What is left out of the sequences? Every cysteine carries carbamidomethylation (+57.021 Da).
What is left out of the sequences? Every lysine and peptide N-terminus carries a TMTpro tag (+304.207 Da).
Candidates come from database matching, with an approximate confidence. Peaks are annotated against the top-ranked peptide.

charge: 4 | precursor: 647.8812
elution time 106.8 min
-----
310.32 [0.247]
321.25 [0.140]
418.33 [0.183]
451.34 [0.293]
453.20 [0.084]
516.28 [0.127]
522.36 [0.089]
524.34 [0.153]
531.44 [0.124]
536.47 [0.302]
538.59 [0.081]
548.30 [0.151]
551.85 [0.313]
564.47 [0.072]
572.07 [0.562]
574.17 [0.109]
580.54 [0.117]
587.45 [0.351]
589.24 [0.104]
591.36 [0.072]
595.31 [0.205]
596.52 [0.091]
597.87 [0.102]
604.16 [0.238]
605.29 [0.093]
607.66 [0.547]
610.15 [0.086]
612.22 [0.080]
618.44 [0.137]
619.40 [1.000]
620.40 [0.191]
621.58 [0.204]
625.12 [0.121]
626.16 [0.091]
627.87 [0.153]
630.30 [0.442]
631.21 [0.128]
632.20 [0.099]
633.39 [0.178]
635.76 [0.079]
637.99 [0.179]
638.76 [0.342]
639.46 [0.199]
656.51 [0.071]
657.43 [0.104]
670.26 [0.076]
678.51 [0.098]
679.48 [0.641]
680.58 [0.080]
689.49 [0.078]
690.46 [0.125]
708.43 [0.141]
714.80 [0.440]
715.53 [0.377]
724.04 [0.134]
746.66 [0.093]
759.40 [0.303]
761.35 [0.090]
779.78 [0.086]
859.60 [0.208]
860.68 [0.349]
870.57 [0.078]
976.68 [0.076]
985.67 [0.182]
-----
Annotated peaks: 451.34 y1 | 522.36 y2 | 619.40 y3 | 310.32 y3^2+ | 690.46 y4 | 761.35 y5 | 536.47 y9^2+ | 572.07 y10^2+ | 607.66 y11^2+ | 708.43 y13^2+ | 779.78 y15^2+ | 637.99 b11^2+ | 724.04 b13^2+ | 759.40 b14^2+ | 985.67 b20^2+ | 679.48 b12-18^2+ | 976.68 b20-18^2+ | 620.40 y3 iso1
Candidates:
* FVAAAPVAAATTAAPAAAAAPAK (almost certain, 99%)
Modified residues: only the fixed ones
Chemical formula: C106[13C]14H196N26[15N]4O32
Precursor mass error: -1.0 ppm
Bonds covered: 11 of 22
Protein: Large ribosomal subunit protein uL10 (RPLP0, P05388)
Residues: 275-297
Taxon: Homo sapiens
Observed mass: 2587.496 Da
Peptide ends: one end was not made by the enzyme

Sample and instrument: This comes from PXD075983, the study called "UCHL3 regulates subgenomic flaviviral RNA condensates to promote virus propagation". Sampled organism(s): Homo sapiens. Conditions of this sample: strain: HEK293; material: streptavidin pulldown of cell lysate; extract: biotinylated proteins (BASU proximity labelling, streptavidin enrichment); mixed conditions: ZIKV sfRNA-BoxB or control RNA motif, Zika virus or mock infection. Protease: trypsin. Measured on Q Exactive HF (CID). Fragment tolerance: 0.5 m/z.